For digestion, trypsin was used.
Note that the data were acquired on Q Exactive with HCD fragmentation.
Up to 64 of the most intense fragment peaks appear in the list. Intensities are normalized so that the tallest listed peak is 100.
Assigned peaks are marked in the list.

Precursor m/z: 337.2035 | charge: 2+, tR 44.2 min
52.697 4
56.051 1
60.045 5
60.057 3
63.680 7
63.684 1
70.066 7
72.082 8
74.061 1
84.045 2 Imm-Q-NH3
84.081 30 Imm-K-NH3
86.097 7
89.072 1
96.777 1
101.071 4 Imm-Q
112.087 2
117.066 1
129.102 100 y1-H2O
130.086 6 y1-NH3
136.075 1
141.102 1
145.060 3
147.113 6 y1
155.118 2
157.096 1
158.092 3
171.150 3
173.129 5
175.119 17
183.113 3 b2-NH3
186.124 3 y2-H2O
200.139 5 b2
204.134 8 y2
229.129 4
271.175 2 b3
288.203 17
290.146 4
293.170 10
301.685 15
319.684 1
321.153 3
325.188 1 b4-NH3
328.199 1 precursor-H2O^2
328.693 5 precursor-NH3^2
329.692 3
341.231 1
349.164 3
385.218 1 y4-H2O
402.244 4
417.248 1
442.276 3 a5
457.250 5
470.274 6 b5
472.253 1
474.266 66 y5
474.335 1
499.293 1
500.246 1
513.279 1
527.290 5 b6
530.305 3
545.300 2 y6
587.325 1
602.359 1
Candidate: KAAAQGK
Chance of being right: 90%
Modified residues: none; Elemental formula: C28H52N10O9; Theoretical neutral mass: 672.3919 Da; Precursor mass error: +0.9 ppm; Observed mass: 672.392 Da